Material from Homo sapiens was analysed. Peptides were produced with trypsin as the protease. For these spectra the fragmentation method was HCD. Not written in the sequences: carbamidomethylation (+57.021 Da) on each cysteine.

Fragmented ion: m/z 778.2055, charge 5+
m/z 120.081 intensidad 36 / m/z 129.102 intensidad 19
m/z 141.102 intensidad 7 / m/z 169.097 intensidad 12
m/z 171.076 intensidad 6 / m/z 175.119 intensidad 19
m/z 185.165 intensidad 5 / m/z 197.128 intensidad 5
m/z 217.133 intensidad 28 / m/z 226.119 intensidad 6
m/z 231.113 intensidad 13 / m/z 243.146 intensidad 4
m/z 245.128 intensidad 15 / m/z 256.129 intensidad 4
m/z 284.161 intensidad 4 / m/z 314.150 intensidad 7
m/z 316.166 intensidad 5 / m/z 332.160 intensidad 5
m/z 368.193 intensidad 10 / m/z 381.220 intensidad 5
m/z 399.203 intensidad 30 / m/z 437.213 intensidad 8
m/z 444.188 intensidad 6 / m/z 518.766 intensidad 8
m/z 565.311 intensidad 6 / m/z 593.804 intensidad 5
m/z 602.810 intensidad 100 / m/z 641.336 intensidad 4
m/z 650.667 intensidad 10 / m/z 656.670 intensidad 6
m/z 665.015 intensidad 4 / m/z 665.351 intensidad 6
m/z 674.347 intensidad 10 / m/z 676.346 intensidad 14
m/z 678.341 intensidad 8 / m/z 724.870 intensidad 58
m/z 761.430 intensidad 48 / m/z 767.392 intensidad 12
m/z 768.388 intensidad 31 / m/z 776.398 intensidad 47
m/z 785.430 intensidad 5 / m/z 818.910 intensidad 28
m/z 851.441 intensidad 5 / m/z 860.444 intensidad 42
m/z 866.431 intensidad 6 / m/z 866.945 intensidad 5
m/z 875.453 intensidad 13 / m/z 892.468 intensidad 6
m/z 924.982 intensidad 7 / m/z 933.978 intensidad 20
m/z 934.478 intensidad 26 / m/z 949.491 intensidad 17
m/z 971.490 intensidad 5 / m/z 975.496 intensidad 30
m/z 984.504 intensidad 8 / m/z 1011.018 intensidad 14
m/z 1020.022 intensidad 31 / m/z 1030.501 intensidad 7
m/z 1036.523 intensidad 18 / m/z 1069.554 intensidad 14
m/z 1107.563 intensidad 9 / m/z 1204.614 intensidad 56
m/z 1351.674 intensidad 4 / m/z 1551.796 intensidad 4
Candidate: GGKPQFGLGELSAHATPAFTAVLTSPFPASGMPVKFDR
How sure: 99%
Mods: none
Chemical formula: C178H272N46O50S
Theoretical neutral mass: 3885.9876 Da
Protein match: Collagen alpha-2(VIII) chain (COL8A2, P25067)
Location: 559-596
Taxon: Homo sapiens
Residues whose order the peaks leave open: G1-K3, P4-L8, G9-E10, L11-T16, P17-A18, P33-V34, F36-D37
Peak assignments: {"602.810": "y11 2+", "724.870": "y13 2+", "1204.614": "y11", "761.430": "y6", "776.398": "b16 2+", "860.444": "b18 2+", "120.081": "immonium F", "1020.022": "b21 2+", "768.388": "y14 2+", "975.496": "b20-H2O 2+", "818.910": "y15 2+", "217.133": "int(PF-CO)", "934.478": "b19 2+ M+1", "933.978": "b19 2+", "175.119": "y1", "1036.523": "y9", "949.491": "y8", "245.128": "int(PF)", "1069.554": "b22 2+", "676.346": "y12 2+", "875.453": "y16 2+", "169.097": "int(PA)", "767.392": "b16-H2O 2+", "1107.563": "y10", "984.504": "b20 2+", "437.213": "y3", "518.766": "y9 2+", "924.982": "y17 2+", "141.102": "int(PA-CO)", "314.150": "int(SPF-H2O)", "656.670": "b20 3+", "565.311": "y4", "444.188": "int(PASGM)", "226.119": "b3-NH3", "892.468": "y7", "197.128": "int(PV)", "593.804": "y11-H2O 2+", "971.490": "b10", "381.220": "y6 2+", "866.945": "y16-NH3 2+", "851.441": "b18-H2O 2+", "316.166": "int(PAF)", "332.160": "int(SPF)", "785.430": "b8", "256.129": "int(PAS)", "1551.796": "b16", "1351.674": "y12", "243.146": "b3"}